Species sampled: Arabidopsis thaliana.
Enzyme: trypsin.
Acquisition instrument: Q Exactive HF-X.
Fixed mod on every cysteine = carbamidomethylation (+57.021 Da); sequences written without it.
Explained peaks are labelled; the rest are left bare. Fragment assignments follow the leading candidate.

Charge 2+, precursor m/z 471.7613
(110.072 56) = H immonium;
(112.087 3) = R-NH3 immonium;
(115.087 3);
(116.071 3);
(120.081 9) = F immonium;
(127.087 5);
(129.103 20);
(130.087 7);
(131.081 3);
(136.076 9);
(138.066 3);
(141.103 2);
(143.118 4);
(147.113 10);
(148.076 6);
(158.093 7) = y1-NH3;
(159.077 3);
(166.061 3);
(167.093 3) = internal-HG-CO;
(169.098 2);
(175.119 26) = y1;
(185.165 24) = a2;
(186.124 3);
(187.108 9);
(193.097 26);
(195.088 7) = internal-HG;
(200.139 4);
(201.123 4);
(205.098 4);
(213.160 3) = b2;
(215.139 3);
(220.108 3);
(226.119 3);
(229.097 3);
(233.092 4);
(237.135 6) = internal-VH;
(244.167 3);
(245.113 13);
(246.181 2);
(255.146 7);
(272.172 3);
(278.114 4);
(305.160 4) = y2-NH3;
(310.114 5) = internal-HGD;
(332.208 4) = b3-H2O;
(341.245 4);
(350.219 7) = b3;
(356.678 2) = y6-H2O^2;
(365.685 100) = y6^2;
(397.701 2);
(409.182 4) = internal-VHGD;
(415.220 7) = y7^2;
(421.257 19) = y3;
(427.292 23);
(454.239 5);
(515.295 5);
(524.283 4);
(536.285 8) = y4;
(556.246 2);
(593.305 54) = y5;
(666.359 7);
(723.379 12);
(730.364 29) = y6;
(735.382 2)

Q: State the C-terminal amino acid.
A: That is arginine (R).

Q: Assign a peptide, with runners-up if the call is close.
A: LVHGDVFR - almost certain

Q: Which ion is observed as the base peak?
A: The ion y6^2 accounts for m/z 365.685: the last 6 residues (HGDVFR), charge 2+.